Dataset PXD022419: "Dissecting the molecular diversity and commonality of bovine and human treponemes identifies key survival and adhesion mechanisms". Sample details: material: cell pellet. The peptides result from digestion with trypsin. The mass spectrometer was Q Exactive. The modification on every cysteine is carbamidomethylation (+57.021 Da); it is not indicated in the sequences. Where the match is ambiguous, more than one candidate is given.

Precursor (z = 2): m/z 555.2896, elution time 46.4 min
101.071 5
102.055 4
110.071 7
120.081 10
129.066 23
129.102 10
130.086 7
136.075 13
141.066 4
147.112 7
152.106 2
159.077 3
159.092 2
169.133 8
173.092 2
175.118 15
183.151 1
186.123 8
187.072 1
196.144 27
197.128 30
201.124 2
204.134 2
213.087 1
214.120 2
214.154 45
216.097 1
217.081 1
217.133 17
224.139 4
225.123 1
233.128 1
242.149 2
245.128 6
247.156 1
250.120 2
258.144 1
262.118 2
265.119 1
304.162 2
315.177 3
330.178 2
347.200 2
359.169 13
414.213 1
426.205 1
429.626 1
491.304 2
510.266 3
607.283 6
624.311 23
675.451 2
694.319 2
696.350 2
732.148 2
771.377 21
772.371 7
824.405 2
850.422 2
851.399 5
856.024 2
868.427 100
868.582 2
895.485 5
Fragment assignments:
y1 +R 175.12
y3 +TA 347.20
y4 +Y 510.27
y5 +N 624.31
y6 +F 771.38
y7 +P 868.43
b2 +QI 242.15
y3-NH3 330.18
y5-NH3 607.28
y7-H2O 850.42
y7-NH3 851.40
y7-NH3++ 426.21
b2-H2O 224.14
b2-NH3 225.12
a1 101.07
a2 214.15
int. TA 173.09
int. PF-CO 217.13
int. PF 245.13
int. FN 262.12
int. YT 265.12
int. PFN 359.17
int. PFNYTA 694.32
F immonium 120.08
Y immonium 136.08
Interpretation: QIPFNYTAR
Estimated confidence: 99%
Other candidates: nothing close
Mods: none | Calculated monoisotopic mass: 1108.5665 Da | Bond coverage: 6 of 8 | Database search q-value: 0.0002 | Protein match: Glycogen synthase (glgA, A0AA87TE03) | Protein positions: 265-273 | Observed mass: 1108.565 Da | Order not fixed by the main ion series: Q1-I2, T7-A8